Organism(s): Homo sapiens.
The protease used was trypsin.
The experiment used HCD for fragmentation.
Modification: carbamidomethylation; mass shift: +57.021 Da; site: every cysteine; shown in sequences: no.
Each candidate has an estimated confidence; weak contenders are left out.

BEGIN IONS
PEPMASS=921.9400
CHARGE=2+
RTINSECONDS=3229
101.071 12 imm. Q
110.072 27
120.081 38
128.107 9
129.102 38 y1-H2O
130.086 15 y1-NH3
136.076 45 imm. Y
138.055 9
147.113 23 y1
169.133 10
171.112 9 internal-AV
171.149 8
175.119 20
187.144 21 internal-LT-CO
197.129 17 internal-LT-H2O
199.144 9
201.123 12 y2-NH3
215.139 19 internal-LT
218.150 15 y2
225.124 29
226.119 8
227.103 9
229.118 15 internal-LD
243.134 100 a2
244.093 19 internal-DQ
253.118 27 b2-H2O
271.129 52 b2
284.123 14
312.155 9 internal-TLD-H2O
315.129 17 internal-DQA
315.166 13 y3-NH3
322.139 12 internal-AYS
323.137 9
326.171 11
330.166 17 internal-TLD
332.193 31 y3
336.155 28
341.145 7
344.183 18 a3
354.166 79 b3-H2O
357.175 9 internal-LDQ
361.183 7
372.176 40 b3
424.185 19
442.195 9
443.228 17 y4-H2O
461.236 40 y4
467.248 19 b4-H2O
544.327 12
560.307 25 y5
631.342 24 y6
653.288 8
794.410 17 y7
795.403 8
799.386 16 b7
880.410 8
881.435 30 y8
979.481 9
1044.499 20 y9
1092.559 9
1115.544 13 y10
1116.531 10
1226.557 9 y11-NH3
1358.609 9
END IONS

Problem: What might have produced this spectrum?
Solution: [Acetyl]-DLTLDQAYSYAVENAK, probability 99%

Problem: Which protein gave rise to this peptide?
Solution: Tryptophan--tRNA ligase, cytoplasmic (WARS1, P23381), residues 205 to 220.

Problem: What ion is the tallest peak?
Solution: At m/z 243.134: a2, corresponding to the first 2 residues (DL), charge 1+, minus CO.

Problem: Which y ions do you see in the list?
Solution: y1, y2, y3, y4, y5, y6, y7, y8, y9 and y10.

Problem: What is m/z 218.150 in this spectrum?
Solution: m/z: 218.150 | Ion: y2 | Description: the last 2 residues (AK), charge 1+